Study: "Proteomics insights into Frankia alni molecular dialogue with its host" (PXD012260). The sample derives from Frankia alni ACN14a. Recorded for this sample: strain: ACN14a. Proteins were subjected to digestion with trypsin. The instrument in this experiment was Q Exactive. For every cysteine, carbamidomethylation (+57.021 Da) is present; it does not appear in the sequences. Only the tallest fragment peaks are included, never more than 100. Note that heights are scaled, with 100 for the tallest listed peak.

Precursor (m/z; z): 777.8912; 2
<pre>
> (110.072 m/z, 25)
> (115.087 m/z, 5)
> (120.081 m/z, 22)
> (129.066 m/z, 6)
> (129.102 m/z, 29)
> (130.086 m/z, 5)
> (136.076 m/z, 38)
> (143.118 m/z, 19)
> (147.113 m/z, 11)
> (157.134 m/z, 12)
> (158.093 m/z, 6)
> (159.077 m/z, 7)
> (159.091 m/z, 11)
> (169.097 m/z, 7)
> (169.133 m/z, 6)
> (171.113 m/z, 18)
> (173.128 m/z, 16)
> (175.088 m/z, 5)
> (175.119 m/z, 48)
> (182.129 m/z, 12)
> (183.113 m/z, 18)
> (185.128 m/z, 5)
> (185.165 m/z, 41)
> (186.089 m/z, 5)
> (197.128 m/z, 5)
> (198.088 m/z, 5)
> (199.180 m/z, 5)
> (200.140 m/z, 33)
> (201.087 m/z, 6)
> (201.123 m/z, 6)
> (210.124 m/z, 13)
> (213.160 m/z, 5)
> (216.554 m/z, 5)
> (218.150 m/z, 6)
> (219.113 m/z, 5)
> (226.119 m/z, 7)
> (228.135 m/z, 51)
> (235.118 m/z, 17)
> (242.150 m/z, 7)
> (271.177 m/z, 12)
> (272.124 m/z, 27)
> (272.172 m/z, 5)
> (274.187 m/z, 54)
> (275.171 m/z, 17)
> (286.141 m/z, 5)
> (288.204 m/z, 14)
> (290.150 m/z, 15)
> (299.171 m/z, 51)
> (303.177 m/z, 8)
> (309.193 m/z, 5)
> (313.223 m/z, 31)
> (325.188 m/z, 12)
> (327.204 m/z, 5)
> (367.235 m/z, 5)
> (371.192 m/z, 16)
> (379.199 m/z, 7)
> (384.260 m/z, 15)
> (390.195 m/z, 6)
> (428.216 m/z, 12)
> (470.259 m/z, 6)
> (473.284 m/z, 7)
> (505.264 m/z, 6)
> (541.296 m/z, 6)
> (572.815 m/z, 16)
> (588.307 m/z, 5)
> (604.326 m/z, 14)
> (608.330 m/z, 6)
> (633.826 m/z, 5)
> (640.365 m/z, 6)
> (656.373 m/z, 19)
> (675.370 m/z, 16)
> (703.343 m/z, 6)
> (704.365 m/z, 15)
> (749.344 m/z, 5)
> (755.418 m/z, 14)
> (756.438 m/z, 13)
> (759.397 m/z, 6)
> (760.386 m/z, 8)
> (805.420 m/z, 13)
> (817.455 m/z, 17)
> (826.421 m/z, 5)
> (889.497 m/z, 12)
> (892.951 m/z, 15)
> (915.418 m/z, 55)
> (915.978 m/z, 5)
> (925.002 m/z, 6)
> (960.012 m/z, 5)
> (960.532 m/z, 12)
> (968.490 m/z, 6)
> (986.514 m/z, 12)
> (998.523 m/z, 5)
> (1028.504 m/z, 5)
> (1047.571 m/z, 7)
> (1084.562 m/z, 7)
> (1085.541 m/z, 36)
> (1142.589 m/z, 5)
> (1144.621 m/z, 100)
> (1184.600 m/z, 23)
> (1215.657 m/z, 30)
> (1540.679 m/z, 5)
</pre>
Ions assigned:
mz,ion
175.119,y1
303.177,y2
473.284,y4
588.307,y5
703.343,y6
915.418,y8
1028.504,y9
1184.600,y11
201.087,b2
272.124,b3
371.192,b4
470.259,b5
640.365,b7
158.093,y1-NH3
633.826,y12-NH3 2+
704.365,y14-H2O 2+
Interpretation: EAAVVGLPDDDLGQR (confidence 98%)
Modified residues: none
Chemical formula: C65H107N19O25
Theoretical neutral mass: 1553.7686 Da
Matched intensity: 17%
Cleavages seen: 11 of 14
Source protein: Fatty acid synthase (Acyl-CoA synthase) (FRAAL4918, Q0RG30)
Protein's organism: Frankia alni
Neutral mass: 1553.768 Da
Order not fixed by the main ion series: E1-A2, P8-D9, L12-G13
Apparently also in the isolation window: IGGIAPSATLAVDATAK [z=2] - y1 147.113, b2 171.113, y2 218.150, b3 228.135, y5 505.264, y6 604.326, y7 675.370, y9 889.497, y10 960.532, y11 1047.571, y12 1144.621, y13 1215.657